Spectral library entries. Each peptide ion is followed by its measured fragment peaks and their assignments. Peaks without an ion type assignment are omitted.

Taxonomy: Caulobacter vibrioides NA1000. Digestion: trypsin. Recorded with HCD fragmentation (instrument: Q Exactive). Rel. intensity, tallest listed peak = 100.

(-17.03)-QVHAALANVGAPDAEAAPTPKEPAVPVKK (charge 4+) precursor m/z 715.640
<788.4031, 100> b8+
<923.0063, 79> y18++
<615.6750, 43> y18+++
<944.4932, 34> b10+
<875.4195, 34> b19-H2O++
<472.7505, 30> b10++
<471.3278, 29> y4+
<603.3260, 28> b6+
<674.3652, 27> b7+
<987.0323, 26> y20++
<490.2388, 26> b5+
<1290.7821, 25> y12+
<1015.5298, 22> b11+
<887.4723, 19> b9+
<816.9713, 19> y16++
<738.4842, 18> y7+
<444.2383, 17> b9++
<874.4844, 17> y17++
<555.2395, 15> int. PDAEAA
<213.0860, 12> int. PD
<413.1652, 11> int. PDAE
<337.6830, 10> b7++
<325.2217, 9> int. PVK
<419.2010, 9> b4+
<284.1239, 9> int. APD
<394.7041, 8> b8++
<1092.6771, 8> y10+
<484.2005, 8> int. PDAEA
<275.2066, 8> y2+
<760.4043, 7> a8+
<348.1646, 5> b3+
<546.8394, 4> y10++
<998.4905, 4> b11-NH3+
<927.4584, 4> b10-NH3+
Confidence: 0.99

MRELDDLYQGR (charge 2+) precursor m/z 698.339
<636.3456, 100> y5+
<760.3280, 81> b6+
<645.3010, 72> b5+
<175.1190, 66> y1+
<136.0754, 62> imm. Y
<751.3733, 61> y6+
<271.1213, 40> b2-NH3+
<1108.5214, 28> y9+
<104.0532, 26> imm. M
<689.8294, 23> parent-NH3++
<866.4021, 23> y7+
<232.1396, 21> y2+
<158.0909, 20> y1-NH3+
<101.0712, 19> imm. Q
<689.3361, 19> parent-H2O++
<873.4177, 18> b7+
<288.1481, 18> b2+
<1036.4730, 18> b8+
<979.4836, 18> y8+
<102.0553, 16> imm. E
<112.0871, 16> imm. R-NH3
<400.1657, 14> b3-NH3+
<360.1985, 12> y3+
<523.2607, 12> y4+
<343.1713, 9> y3-NH3+
<1164.5265, 9> b9+
<417.1926, 9> b3+
Confidence: 0.99

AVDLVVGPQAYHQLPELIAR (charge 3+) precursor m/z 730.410
<846.4631, 100> y15++
<796.9294, 85> y14++
<286.1393, 73> b3+
<399.2239, 53> b4+
<768.4244, 36> y13++
<1076.6302, 33> y9+
<698.4266, 31> y6+
<498.2908, 30> b5+
<939.5671, 28> y8+
<895.9935, 25> y16++
<328.1869, 23> int. VDL
<171.1128, 22> b2+
<371.2266, 22> a4+
<811.5002, 21> y7+
<175.1190, 21> y1+
<201.1234, 18> int. DL-CO
<229.1178, 13> int. DL
<1239.6957, 13> y10+
<246.1551, 8> y2+
<788.4213, 8> y14-NH3++
<226.1188, 7> int. PQ
<1010.0504, 7> y18++
<470.2968, 6> a5+
<472.3208, 6> y4+
<340.1858, 6> int. LPE
Confidence: 0.99

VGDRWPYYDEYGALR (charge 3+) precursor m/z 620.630
<136.0756, 100> imm. Y
<416.2610, 87> y4+
<579.3234, 80> y5+
<823.3937, 68> y7+
<175.1188, 48> y1+
<708.3629, 44> y6+
<986.4596, 41> y8+
<874.4165, 39> b7+
<880.9048, 37> y14++
<129.1020, 31> a2+
<614.3030, 24> b5+
<159.0913, 22> imm. W
<157.1334, 19> int. AL-CO
<846.4240, 17> a7+
<1153.5132, 15> b9+ isotope
<1152.5037, 13> b9+
<217.0822, 10> int. DE-CO
<428.2241, 9> b4+
<852.3972, 9> y13++
<279.0961, 8> int. YD
<1281.5498, 7> b10+
<356.1818, 7> b6++
<157.0971, 7> b2+
<185.1282, 7> int. AL
<245.0749, 7> int. DE
<251.1018, 7> int. YD-CO
Confidence: 0.99

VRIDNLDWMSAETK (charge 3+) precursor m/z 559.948
<826.4382, 100> b7+
<598.3282, 79> b5+
<535.2714, 79> y5+
<159.0913, 74> imm. W
<666.3112, 53> y6+
<852.3858, 41> y7+
<248.1603, 39> y2+
<129.1022, 26> y1-H2O+
<120.0808, 25> b2-NH3++
<711.4166, 23> b6+
<484.2877, 21> b4+
<1012.5177, 17> b8+
<967.4173, 16> y8+
<448.2393, 15> y4+
<130.0864, 13> y1-NH3+
<239.1490, 13> b2-NH3+
<147.1126, 12> y1+
<359.1905, 11> y3-H2O+
<201.1227, 10> int. ID-CO
<418.1870, 10> y7-NH3++
<517.2625, 10> y5-H2O+
<302.1117, 10> int. DW
<288.1182, 10> int. SAE
<809.4201, 10> b7-NH3+
<229.1178, 9> int. ID
<159.0778, 6> int. SA
<377.2036, 5> y3+
<683.4196, 5> a6+
<581.3046, 5> b5-NH3+
<230.1488, 4> y2-H2O+
<648.3068, 4> y6-H2O+
<256.1760, 4> b2+
<274.1177, 4> int. DW-CO
Confidence: 0.99